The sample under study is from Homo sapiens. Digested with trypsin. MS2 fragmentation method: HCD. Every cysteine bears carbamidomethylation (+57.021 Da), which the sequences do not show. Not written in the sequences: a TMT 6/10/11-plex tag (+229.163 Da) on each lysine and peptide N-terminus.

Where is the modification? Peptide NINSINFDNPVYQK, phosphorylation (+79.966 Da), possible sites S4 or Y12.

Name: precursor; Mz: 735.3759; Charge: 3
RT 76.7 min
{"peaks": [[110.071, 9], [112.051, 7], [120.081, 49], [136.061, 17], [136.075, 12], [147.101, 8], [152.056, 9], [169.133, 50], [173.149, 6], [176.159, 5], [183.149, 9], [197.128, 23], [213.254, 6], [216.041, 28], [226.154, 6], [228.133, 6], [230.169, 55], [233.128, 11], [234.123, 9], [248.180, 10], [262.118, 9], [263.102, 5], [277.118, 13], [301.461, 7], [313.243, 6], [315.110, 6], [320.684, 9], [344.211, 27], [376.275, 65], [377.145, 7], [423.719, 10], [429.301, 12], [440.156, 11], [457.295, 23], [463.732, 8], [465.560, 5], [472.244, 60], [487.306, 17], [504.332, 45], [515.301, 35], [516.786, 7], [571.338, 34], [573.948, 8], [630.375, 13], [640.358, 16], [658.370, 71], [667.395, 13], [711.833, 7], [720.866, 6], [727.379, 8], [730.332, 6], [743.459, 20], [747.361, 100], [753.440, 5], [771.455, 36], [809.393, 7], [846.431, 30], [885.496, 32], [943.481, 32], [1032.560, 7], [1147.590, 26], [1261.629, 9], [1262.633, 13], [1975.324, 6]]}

It sits on Y12: NINSINFDNPVY(+79.97)QK. Y12 accounts for y5 2+ at 472.244, b4 at 658.370 and y3 at 747.361, which S4 cannot do.

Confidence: high
Assignments:
immonium F	120.081
immonium Y	136.075
internal PV-CO	169.133
internal PV	197.128
immonium Y(ph)	216.041
internal IN	228.133
cleaved tag	230.169
internal NF-CO	234.123
internal NF	262.118
internal FD	263.102
b1	344.211
y1	376.275
internal NFD	377.145
y4 2+	423.719
a2	429.301
internal PVY(+79.97)	440.156
b2	457.295
y5-NH3 2+	463.732
y5 2+	472.244
y2-NH3	487.306
y2	504.332
b3	571.338
a4	630.375
b4-H2O	640.358
b4	658.370
y3-NH3	730.332
a5	743.459
y3	747.361
b5-H2O	753.440
b5	771.455
y4	846.431
b6	885.496
y5	943.481
b7	1032.560
b8	1147.590
b9	1261.629
b9 13C	1262.633